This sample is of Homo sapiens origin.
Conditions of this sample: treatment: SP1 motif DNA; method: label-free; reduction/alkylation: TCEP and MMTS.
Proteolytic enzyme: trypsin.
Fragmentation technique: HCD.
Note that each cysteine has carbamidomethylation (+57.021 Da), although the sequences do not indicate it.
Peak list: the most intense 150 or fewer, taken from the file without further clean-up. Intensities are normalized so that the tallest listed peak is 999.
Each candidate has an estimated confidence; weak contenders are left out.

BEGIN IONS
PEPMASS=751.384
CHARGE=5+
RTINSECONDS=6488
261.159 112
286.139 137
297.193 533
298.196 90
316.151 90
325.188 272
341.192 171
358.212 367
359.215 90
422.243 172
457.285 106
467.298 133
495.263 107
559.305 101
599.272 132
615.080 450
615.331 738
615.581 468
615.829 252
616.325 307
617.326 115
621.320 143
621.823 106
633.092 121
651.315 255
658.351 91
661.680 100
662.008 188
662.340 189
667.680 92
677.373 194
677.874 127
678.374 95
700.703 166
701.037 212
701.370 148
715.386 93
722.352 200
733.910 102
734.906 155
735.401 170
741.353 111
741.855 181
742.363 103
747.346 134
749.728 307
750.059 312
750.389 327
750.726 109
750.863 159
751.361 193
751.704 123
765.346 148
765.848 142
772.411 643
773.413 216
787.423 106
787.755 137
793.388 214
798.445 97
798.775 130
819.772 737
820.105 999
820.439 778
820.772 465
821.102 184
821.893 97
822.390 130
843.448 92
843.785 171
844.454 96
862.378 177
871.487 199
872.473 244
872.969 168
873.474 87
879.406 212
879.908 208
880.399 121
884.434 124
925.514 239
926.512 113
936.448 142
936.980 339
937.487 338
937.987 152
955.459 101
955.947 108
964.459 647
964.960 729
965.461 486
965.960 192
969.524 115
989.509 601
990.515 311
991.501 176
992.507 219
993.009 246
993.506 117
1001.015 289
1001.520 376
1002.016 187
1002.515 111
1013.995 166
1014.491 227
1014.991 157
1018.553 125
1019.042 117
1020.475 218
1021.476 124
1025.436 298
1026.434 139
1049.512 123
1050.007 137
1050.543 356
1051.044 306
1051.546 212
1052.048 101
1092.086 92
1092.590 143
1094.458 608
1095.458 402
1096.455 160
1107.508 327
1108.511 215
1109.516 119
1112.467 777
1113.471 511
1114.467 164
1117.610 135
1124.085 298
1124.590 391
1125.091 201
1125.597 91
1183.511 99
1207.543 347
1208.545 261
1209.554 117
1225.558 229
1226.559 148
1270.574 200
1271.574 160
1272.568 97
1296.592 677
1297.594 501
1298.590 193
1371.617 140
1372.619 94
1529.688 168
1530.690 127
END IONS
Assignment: SDLFFHDYSIAPLFVQENYIHVKPVAAGGDM[Oxidation]KK
Estimated probability: 99%
PTMs: oxidation on M31
Elemental formula: C174H258N42O49S
Calculated monoisotopic mass: 3751.8709 Da
Explained intensity: 58%
Bonds covered: 21 of 32
Source protein: Replication factor C subunit 1 (RFC1, P35251)
Protein positions: 871-903
Protein's organism: Homo sapiens
Measured neutral mass: 3751.884 Da
Fragment assignments:
* 261.159 = int. LF
* 316.151 = b3
* 358.212 = int. PLF
* 359.215 = int. PLF M+1
* 422.243 = y3
* 457.285 = int. PLFV
* 495.263 = y10^2+
* 559.305 = y11^2+
* 651.315 = y6
* 658.351 = y7-CH4SO
* 667.680 = y18^3+
* 677.373 = y13^2+
* 677.874 = y13^2+ M+1
* 678.374 = y13^2+ M+2
* 700.703 = y19^3+
* 701.037 = y19^3+ M+1
* 701.370 = y19^3+ M+2
* 722.352 = y7
* 733.910 = y14^2+
* 747.346 = b6
* 749.728 = y20^3+
* 750.059 = y20^3+ M+1
* 750.389 = y20^3+ M+2
* 750.726 = y20^3+ M+3
* 787.423 = y21^3+
* 787.755 = y21^3+ M+1
* 793.388 = y8
* 819.772 = y22^3+
* 820.105 = y22^3+ M+1
* 820.439 = y22^3+ M+2
* 820.772 = y22^3+ M+3
* 843.448 = y23^3+
* 843.785 = y23^3+ M+1
* 862.378 = b7
* 872.473 = y16^2+
* 872.969 = y16^2+ M+1
* 873.474 = y16^2+ M+2
* 925.514 = y10-CH4SO
* 926.512 = y10-CH4SO M+1
* 936.980 = y17^2+
* 937.487 = y17^2+ M+1
* 937.987 = y17^2+ M+2
* 989.509 = y10
* 990.515 = y10 M+1
* 992.507 = y18-NH3^2+
* 993.009 = y18-NH3^2+ M+1
* 993.506 = y18-NH3^2+ M+2
* 1001.015 = y18^2+
* 1001.520 = y18^2+ M+1
* 1002.016 = y18^2+ M+2
* 1002.515 = y18^2+ M+3
* 1018.553 = y19-CH4SO^2+
* 1025.436 = b8
* 1026.434 = b8 M+1
* 1050.543 = y19^2+
* 1051.044 = y19^2+ M+1
* 1051.546 = y19^2+ M+2
* 1052.048 = y19^2+ M+3
* 1092.086 = y20-CH4SO^2+
* 1092.590 = y20-CH4SO^2+ M+1
* 1094.458 = b9-H2O
* 1095.458 = b9-H2O M+1
* 1096.455 = b9-H2O M+2
* 1112.467 = b9
* 1113.471 = b9 M+1
* 1114.467 = b9 M+2
* 1117.610 = y11
* 1124.085 = y20^2+
* 1124.590 = y20^2+ M+1
* 1125.091 = y20^2+ M+2
* 1125.597 = y20^2+ M+3
* 1207.543 = b10-H2O
* 1208.545 = b10-H2O M+1
* 1209.554 = b10-H2O M+2
* 1225.558 = b10
* 1226.559 = b10 M+1
* 1296.592 = b11
* 1297.594 = b11 M+1
* 1298.590 = b11 M+2